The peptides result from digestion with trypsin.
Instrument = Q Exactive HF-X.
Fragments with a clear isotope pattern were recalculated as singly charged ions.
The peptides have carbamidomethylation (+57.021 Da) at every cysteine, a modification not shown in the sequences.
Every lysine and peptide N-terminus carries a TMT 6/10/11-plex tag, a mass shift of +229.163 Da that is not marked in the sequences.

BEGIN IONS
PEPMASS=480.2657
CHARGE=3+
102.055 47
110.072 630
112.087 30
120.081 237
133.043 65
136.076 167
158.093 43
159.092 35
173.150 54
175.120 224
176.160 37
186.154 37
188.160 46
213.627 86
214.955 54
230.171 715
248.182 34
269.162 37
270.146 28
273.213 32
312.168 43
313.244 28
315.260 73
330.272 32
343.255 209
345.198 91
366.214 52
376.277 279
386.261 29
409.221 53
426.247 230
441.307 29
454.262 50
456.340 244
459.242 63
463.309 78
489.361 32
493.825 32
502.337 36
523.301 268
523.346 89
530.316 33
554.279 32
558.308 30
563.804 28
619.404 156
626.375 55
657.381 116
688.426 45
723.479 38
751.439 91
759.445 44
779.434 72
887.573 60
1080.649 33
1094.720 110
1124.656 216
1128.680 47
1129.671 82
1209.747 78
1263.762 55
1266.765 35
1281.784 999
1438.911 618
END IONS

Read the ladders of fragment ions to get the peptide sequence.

The neutral mass is 1437.775 Da for the 3+ precursor at m/z 480.2657.

Stepping through the y ions from the C-terminus, beginning from water plus a proton (19.018):
y1 175.120: +156.102 = R
y? 426.247: +251.127 = an unread stretch
y? 523.301: +97.054 = P
Mass difference, last y ion to MH+: 915.48 = an unread stretch

Start at 1.007 (a proton) and follow the b series from the N-terminus:
b1 343.255: +342.248 = L/I with the terminal +229.16
b2 456.340: +113.085 = L/I
b3 619.404: +163.064 = Y
b4 779.434: +160.030 = C(+57.02)

From b 779.434, y 523.301 and the neutral mass: 137.05 = H

The steps fix LLYCHP[251.127 Da]R, where a mass stands for residues that they leave open. L stands for leucine or isoleucine, which have the same mass.

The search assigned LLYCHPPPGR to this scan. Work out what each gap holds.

Gap 251.127 -> PPG (251.127)
The whole peptide comes to 1437.775 Da, against 1437.775 measured.

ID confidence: 99%
What each peak is: immonium H = 110.072 | immonium R-NH3 = 112.087 | immonium C(cam) = 133.043 | immonium Y = 136.076 | y1-NH3 = 158.093 | y1 = 175.120 | y4^2 = 213.627 | intact tag = 230.171 | y3-NH3 = 312.168 | a1 = 315.260 | b1 = 343.255 | y4-NH3 = 409.221 | y4 = 426.247 | b2 = 456.340 | y5 = 523.301 | b3 = 619.404 | a4 = 751.439 | b4 = 779.434